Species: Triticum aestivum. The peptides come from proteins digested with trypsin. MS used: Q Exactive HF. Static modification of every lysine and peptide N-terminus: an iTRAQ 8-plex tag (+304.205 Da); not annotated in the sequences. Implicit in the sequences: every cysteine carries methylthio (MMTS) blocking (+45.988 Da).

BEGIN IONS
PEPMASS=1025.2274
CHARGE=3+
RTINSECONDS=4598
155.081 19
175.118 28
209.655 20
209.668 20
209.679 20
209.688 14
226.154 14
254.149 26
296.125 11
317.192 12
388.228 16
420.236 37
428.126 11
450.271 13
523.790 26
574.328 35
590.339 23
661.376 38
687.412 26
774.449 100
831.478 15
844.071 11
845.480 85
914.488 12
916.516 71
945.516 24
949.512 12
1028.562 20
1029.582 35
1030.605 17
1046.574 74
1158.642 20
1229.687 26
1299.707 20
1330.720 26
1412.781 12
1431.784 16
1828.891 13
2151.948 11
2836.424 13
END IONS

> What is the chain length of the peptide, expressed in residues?
Residues: 29.

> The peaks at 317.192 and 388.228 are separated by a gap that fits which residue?
Observed 71.036, residue mass 71.037, matched to alanine (A).

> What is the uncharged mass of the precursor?
(m/z − 1.00728) × 3 = 3072.660 Da.

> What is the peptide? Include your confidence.
1. N(deam)GIAIGNTPGVLTETTAELAASLSVAAAR, 0.99

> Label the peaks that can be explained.
- 155.081: PG internal
- 175.118: y1
- 254.149: PGV internal
- 317.192: y3
- 388.228: y4
- 420.236: b1
- 574.328: y6
- 590.339: b3
- 661.376: b4
- 687.412: y7
- 774.449: y8
- 831.478: b6
- 845.480: y9
- 916.516: y10
- 945.516: b7
- 1028.562: b8-18
- 1029.582: y11
- 1046.574: b8
- 1158.642: y12
- 1229.687: y13
- 1299.707: b11
- 1330.720: y14
- 1412.781: b12
- 1431.784: y15

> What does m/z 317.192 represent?
The signal at m/z 317.192 is annotated y3: the last 3 residues (AAR), charge 1+.

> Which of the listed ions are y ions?
y1, y3, y4, y6, y7, y8, y9, y10, y11, y12, y13, y14 and y15.